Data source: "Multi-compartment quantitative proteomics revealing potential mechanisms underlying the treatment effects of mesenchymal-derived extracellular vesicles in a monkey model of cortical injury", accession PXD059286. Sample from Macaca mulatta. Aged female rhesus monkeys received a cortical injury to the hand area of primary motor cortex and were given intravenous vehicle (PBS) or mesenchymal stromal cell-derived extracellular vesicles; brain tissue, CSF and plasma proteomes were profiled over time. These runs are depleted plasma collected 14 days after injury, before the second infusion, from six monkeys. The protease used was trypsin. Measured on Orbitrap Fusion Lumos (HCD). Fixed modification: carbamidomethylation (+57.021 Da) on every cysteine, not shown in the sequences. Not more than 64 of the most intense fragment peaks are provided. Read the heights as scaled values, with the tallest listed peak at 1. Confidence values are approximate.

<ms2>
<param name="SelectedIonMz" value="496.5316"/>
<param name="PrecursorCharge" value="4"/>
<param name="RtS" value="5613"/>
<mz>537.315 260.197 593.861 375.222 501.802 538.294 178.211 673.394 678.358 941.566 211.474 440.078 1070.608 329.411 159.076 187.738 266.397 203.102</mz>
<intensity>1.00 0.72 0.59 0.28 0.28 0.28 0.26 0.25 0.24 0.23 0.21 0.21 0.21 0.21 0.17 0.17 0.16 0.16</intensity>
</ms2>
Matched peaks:
* 260.197 = y2
* 375.222 = y3
* 538.294 = y4
* 159.076 = b2
* 501.802 = b9^2
* 537.315 = b10^2
* 593.861 = b11^2
* 678.358 = y6-H2O
Hits:
1) SANLHLPRLAITGTYDLK [0.90]
Error: +1.2 ppm; Matched intensity: 63%; Order not fixed by the main ion series: S1-A2, N3-L9, T12-T14, L17-K18